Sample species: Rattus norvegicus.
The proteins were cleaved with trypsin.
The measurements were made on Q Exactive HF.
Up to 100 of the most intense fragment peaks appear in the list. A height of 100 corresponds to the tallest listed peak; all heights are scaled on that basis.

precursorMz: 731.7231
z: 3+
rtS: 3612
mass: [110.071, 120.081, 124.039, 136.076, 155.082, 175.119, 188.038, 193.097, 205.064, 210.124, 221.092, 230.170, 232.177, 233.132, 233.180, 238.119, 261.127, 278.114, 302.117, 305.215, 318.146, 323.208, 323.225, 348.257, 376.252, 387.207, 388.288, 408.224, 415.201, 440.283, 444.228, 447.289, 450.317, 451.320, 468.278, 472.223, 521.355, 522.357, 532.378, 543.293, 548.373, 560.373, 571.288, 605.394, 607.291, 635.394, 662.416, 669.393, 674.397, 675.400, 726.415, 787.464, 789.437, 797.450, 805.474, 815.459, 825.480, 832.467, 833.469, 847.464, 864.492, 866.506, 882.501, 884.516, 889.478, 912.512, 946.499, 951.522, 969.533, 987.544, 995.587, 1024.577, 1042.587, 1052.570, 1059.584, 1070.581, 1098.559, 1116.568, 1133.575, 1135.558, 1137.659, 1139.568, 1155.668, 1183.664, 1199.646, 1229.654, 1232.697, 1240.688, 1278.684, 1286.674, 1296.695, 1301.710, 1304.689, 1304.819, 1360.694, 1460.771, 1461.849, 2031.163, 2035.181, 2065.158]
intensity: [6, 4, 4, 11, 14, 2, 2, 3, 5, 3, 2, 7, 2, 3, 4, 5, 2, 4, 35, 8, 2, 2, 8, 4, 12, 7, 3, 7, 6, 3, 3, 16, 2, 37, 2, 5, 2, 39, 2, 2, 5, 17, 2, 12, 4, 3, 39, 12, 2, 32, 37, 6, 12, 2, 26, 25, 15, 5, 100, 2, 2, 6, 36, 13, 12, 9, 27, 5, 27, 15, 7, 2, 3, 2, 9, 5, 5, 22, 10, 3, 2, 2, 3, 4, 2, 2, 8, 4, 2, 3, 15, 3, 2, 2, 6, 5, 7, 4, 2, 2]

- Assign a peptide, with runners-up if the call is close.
  (+304.21)-AALDGTPGM(+15.99)IGYGM(+15.99)AK(+304.21) 99%

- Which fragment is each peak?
  451.32 (y1), 522.36 (y2), 669.39 (y3), 726.42 (y4), 889.48 (y5), 946.50 (y6), 1059.58 (y7), 1360.69 (y10), 376.25 (b1), 447.29 (b2), 560.37 (b3), 675.40 (b4), 833.47 (b6), 987.54 (b8), 1304.69 (b11), 605.39 (y3-CH4SO), 662.42 (y4-CH4SO), 825.48 (y5-CH4SO), 882.50 (y6-CH4SO), 995.59 (y7-CH4SO), 1199.65 (y9-CH4SO), 1296.70 (y10-CH4SO), 815.46 (b6-H2O), 912.51 (b7-H2O), 969.53 (b8-H2O), 1070.58 (b9-CH4SO), 1116.57 (b9-H2O), 1183.66 (b10-CH4SO), 1229.65 (b10-H2O), 1240.69 (b11-CH4SO), 1286.67 (b11-H2O), 1460.77 (b13-CH4SO), 348.26 (a1), 532.38 (a3), 805.47 (a6), 155.08 (internal PG), 193.10 (internal GY-CO), 205.06 (internal GM(+15.99)), 221.09 (internal GY), 233.13 (internal M(+15.99)I-CO), 261.13 (internal M(+15.99)I), 278.11 (internal GYG), 302.12 (internal PGM(+15.99)), 318.15 (internal GM(+15.99)I), 415.20 (internal PGM(+15.99)I), 472.22 (internal PGM(+15.99)IG), 136.08 (Y immonium), 305.22 (cleaved tag)

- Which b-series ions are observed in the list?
  b1, b2, b3, b4, b6, b8 and b11.

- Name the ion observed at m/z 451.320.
  That peak, m/z 451.320, is y1: the last residue (K), charge 1+.

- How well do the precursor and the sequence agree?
  Calculated m/z 731.7228 implies an error of +0.4 ppm.

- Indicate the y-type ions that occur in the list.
  y1, y2, y3, y4, y5, y6, y7 and y10.